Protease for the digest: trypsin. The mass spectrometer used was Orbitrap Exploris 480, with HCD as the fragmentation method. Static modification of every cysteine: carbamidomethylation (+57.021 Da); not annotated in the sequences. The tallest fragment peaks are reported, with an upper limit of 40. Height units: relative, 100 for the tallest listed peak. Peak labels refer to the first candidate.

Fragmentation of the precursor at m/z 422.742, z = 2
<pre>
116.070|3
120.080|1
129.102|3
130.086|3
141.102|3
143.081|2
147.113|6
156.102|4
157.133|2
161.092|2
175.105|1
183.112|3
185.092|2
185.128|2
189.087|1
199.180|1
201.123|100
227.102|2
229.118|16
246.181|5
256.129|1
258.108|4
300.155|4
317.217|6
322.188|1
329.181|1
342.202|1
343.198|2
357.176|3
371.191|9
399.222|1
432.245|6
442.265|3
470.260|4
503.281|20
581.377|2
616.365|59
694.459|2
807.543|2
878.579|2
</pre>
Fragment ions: 129.102: y1-H2O, 130.086: y1-NH3, 147.113: y1, 157.133: internal-LA-CO, 185.128: internal-LA, 201.123: a2, 229.118: b2, 246.181: y2, 258.108: internal-ADA, 300.155: internal-LAD, 317.217: y3, 342.202: b3, 357.176: internal-ADAV, 371.191: internal-LADA, 432.245: y4, 503.281: y5, 616.365: y6
Candidate: DILADAVK
Certainty: 0.99
Calculated mass: 843.4702 Da | Backbone bonds with an ion: 6 of 7 | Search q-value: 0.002 | Cleavage: one end was not made by the enzyme